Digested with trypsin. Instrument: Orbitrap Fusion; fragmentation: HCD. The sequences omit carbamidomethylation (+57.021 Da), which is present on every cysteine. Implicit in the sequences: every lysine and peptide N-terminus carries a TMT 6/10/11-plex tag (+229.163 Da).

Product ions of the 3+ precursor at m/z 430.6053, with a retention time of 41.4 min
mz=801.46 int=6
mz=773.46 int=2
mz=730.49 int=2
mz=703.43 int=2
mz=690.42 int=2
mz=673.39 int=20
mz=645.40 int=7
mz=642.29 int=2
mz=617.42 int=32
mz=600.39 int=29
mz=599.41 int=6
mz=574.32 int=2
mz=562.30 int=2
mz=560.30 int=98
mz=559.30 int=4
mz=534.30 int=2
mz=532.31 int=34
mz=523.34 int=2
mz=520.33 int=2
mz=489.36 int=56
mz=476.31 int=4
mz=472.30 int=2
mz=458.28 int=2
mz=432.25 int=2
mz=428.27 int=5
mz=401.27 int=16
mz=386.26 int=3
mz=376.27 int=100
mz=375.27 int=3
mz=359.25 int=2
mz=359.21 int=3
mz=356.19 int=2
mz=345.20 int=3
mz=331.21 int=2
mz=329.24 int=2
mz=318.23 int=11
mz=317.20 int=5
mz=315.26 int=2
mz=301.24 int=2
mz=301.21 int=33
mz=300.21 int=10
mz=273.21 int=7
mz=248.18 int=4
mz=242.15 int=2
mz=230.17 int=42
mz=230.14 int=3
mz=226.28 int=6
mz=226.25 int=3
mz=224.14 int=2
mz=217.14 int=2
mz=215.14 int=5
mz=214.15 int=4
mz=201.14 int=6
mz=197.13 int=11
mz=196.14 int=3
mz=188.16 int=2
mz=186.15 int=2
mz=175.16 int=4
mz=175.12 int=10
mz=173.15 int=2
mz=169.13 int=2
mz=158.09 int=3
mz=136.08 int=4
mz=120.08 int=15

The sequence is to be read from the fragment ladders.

The precursor appears at m/z 430.6053 with charge 3+; its neutral mass is 1288.794 Da.

y ions in order from the C-terminus, measured from water plus a proton (19.018):
y1 376.27: +357.25 = K(+229.16)
y2 489.36: +113.09 = L/I
y3 617.42: +128.06 = Q
Mass difference, last y ion to MH+: 672.38 = a gap, not read here

b series, read from the N-terminus, beginning at a proton (1.007):
b1 301.21: +300.20 = A with the terminal +229.16
b3 560.30: +259.09 = possibly C(+57.02) + V, or M + Q
b4 673.39: +113.09 = L/I
Gap between the last b ion and the whole peptide (MH+, less water): 598.40 = a gap, not read here

These singly charged ions give only part of the sequence: A<259.09>LQLK. Any L could be I.

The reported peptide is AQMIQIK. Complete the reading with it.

259.09 Da is QM, whose residues add up to 259.099.
Calculated mass 1288.794 Da; observed 1288.794 Da.

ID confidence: 95%
Assignments: {"internal IQ-CO": 214.15, "whole tag": 230.17, "internal IQ": 242.15, "a1": 273.21, "b1": 301.21, "y1": 376.27, "a2": 401.27, "y2": 489.36, "a3": 532.31, "b3": 560.30, "y3-H2O": 599.41, "y3-NH3": 600.39, "y3": 617.42, "a4": 645.40, "b4": 673.39}